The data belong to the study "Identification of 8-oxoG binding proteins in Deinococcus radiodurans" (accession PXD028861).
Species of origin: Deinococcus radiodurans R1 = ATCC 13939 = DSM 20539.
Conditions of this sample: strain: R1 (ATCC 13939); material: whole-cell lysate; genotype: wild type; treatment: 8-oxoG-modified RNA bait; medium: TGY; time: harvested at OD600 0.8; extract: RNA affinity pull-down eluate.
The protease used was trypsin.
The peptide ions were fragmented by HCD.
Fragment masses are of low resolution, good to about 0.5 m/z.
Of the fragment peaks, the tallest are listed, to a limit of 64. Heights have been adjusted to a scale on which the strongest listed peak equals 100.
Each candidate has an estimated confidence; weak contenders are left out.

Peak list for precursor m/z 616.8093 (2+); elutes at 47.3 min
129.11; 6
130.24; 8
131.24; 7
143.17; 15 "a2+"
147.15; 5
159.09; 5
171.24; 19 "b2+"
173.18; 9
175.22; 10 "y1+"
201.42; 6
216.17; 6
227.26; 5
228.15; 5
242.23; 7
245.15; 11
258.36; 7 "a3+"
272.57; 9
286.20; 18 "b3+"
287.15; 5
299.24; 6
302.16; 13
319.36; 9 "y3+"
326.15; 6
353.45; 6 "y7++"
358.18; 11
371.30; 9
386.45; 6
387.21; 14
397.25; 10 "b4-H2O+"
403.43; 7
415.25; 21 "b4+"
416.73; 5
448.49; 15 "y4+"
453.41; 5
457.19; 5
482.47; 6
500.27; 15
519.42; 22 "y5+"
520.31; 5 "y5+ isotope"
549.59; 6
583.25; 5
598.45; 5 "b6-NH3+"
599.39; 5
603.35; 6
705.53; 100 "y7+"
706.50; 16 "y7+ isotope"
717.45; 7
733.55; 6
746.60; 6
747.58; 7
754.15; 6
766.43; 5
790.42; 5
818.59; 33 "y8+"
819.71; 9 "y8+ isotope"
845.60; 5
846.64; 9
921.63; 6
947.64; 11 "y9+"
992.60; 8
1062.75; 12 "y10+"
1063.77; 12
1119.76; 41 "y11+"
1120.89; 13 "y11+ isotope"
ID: IGDEISVAEGSR, 0.99
Modifications: none
Calculated monoisotopic mass: 1231.6044 Da
Share of listed intensity explained: 56%
Backbone bonds with an ion: 9 of 11
Protein: Small ribosomal subunit protein uS4 (rpsD, Q9RSJ7)
Protein's organism: Deinococcus radiodurans
Neutral mass: 1231.604 Da